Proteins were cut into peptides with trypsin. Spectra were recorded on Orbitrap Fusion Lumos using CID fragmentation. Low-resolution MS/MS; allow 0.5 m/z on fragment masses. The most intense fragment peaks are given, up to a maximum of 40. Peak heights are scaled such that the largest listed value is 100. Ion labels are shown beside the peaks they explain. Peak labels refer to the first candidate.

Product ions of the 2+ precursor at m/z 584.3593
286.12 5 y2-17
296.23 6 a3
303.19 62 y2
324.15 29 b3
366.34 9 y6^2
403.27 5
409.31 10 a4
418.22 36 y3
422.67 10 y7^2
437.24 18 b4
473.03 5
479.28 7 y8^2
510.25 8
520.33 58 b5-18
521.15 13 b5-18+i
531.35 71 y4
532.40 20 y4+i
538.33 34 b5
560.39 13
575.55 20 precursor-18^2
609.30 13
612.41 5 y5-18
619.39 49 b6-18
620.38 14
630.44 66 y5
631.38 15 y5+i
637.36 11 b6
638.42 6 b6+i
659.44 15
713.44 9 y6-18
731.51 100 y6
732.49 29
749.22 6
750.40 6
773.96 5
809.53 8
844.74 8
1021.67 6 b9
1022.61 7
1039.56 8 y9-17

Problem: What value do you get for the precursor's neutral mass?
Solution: 1166.704 Da [(m/z − 1.00728) × 2].

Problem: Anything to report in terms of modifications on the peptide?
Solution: Yes. Present: cyclisation to pyroglutamate on the N-terminus.

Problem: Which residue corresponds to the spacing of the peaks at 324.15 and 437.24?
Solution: Measured gap 113.09 versus residue mass 113.08: a match to leucine or isoleucine (L/I).

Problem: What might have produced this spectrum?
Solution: [Gln->pyro-Glu]-QVLLTVLDRK (confidence 99%)

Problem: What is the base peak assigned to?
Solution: m/z 731.51 = y6; the last 6 residues (TVLDRK), charge 1+.